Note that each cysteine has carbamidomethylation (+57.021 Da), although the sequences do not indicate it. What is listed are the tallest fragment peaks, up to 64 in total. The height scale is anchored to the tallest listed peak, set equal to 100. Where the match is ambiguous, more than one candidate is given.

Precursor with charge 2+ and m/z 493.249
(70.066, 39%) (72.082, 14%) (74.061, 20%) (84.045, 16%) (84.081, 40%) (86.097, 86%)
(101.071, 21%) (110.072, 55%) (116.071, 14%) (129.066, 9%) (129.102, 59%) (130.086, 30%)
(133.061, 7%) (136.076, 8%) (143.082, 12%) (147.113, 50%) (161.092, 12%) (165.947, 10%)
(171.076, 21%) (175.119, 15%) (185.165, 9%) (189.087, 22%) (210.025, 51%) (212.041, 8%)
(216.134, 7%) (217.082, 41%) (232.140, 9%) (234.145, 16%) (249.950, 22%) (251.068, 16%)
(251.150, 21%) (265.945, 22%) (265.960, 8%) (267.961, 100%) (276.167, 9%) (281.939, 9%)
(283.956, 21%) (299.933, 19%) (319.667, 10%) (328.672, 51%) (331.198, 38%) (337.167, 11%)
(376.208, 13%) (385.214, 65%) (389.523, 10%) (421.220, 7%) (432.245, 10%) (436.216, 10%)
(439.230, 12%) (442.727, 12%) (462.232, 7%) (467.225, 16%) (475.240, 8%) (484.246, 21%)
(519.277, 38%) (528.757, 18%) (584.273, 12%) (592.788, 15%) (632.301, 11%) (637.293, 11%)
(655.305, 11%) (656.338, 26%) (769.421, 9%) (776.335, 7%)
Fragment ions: y1 +K at 147.113, y2 +S at 234.145, y3 +P at 331.198, y4 +T at 432.245, y5 +S at 519.277, y6 +H at 656.338, y6²⁺ at 328.672, y7 +L at 769.421, y7²⁺ at 385.214, y8²⁺ +D at 442.727, b2 +TD at 217.082, b4 +LH at 467.225, b6 +ST at 655.305, y1-H2O at 129.102, y1-NH3 at 130.086, y2-H2O at 216.134, y6-H2O²⁺ at 319.667, y7-H2O²⁺ at 376.208, b6-H2O at 637.293, a1 at 74.061, a2 at 189.087, a4 at 439.230, prec-H2O²⁺ at 484.246, internal-LH at 251.150, imm P at 70.066, imm K-NH3 at 84.081, imm L/I at 86.097, imm H at 110.072
Interpretation: TDLHSTPSK (90%)
Molecular formula: C41H68N12O16; Calculated mass: 984.4876 Da; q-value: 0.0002; Taxon: Porites lobata; Measured neutral mass: 984.483 Da; Stretches of unproven order: none

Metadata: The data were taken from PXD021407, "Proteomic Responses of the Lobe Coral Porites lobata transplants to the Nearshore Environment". Organism: Porites lobata. Conditions of this sample: material: coral fragment; extract: host S9 post-mitochondrial protein fraction, tryptic digest. The proteins underwent trypsin digestion. The mass spectrometer used was Q Exactive, with HCD as the fragmentation method.